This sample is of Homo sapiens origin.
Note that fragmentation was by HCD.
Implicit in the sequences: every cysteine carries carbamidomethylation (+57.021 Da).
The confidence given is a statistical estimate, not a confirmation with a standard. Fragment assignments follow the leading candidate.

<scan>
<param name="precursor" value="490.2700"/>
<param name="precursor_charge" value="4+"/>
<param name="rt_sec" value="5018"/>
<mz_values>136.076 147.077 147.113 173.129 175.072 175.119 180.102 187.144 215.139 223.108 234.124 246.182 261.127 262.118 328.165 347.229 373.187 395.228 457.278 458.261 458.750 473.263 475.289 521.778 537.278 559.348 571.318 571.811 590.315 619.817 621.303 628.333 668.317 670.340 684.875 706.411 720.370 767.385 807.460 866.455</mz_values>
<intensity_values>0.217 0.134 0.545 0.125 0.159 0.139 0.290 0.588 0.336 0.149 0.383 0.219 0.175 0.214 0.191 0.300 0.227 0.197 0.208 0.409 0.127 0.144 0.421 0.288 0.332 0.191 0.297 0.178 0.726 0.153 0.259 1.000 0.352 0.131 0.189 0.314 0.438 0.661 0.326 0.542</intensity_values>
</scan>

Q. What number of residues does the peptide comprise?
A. Residues: 17.

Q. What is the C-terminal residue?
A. That is lysine (K).

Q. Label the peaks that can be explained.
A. 147.113 y1 +K, 246.182 y2 +V, 347.229 y3 +T, 475.289 y4 +Q, 590.315 y5 +D, 262.118 b2 +NF, 521.778 b9++, 571.318 b10++ +V, 628.333 b11++ +N, 684.875 b12++ +L, 457.278 y4-H2O, 458.261 y4-NH3, 373.187 b3-NH3, 619.817 b11-NH3++, 234.124 a2, 136.076 immonium Y

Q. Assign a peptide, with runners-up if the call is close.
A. NFKPVVYHGVNLDQTVK
Certainty: 99%